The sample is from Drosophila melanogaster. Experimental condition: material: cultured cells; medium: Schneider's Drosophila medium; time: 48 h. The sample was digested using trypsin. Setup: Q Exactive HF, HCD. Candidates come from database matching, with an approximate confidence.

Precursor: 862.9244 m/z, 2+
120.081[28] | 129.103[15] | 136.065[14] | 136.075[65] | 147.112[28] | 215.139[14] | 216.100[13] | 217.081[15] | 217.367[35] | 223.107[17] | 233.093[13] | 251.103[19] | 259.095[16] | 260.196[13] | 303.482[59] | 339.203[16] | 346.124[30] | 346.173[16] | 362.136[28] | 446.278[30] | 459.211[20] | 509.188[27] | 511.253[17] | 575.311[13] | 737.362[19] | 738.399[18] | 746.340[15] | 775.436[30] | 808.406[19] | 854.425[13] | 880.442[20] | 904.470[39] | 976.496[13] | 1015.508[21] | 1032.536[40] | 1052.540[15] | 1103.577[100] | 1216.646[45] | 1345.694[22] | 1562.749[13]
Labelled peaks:
mz,ion
147.112,y1 +K
260.196,y2 +I
446.278,y3 +W
575.311,y4 +E
775.436,y6 +SL
904.470,y7 +E
1032.536,y8 +Q
1103.577,y9 +A
1216.646,y10 +L
1345.694,y11 +E
251.103,b2 +YS
509.188,b4 +EE
129.103,y1-H2O
1015.508,y8-NH3
233.093,b2-H2O
362.136,b3-H2O
223.107,a2
217.081,internal SE
346.124,internal SEE
459.211,internal SEEL
136.075,imm. Y
Possible sequences:
- YSEELAQESLEWIK (confidence 99%)
Calculated monoisotopic mass: 1723.8305 Da | Precursor mass error: +2.2 ppm | Explained intensity: 63% | Cleavages seen: 11 of 13